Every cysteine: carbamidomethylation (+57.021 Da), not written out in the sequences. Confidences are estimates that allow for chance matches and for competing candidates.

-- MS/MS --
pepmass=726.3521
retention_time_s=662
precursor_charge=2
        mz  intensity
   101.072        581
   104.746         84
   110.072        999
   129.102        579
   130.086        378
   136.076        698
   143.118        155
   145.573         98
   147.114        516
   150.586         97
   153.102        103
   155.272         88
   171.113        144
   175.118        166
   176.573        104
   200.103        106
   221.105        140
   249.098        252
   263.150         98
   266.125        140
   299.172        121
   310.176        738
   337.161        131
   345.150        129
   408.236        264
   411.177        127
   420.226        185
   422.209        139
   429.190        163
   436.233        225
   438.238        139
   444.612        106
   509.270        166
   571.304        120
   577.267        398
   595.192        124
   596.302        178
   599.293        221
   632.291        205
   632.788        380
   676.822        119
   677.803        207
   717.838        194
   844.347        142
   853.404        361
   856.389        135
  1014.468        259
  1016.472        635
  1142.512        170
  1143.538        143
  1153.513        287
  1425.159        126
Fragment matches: 101.072 Q immonium, 110.072 H immonium, 129.102 y1-H2O+, 130.086 y1-NH3+, 136.076 Y immonium, 143.118 a2+, 147.114 y1+, 153.102 b2-H2O+, 171.113 b2+, 200.103 internal-AQ, 266.125 internal-QH, 299.172 b3+, 310.176 y2+, 337.161 internal-AQH, 408.236 a4+, 420.226 y3-H2O+, 429.190 internal-QHY, 436.233 b4+, 438.238 y3+, 509.270 y4+, 577.267 y9++, 596.302 y5+, 599.293 b5+, 632.291 y10-H2O++, 632.788 y10-NH3++, 676.822 y11++, 717.838 parent-NH3++, 853.404 y7+, 856.389 b7+, 1014.468 b9+, 1016.472 y8+, 1142.512 b10+, 1153.513 y9+
Matches:
#1 VAQHYQESAQYK (confidence 0.99)
Mass error: +3.8 ppm | Intensity explained: 80% | Bonds covered: 10 of 11

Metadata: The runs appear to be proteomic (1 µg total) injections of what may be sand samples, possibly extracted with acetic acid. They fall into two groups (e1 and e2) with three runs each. Protein cleavage by trypsin. Fragmentation technique: HCD.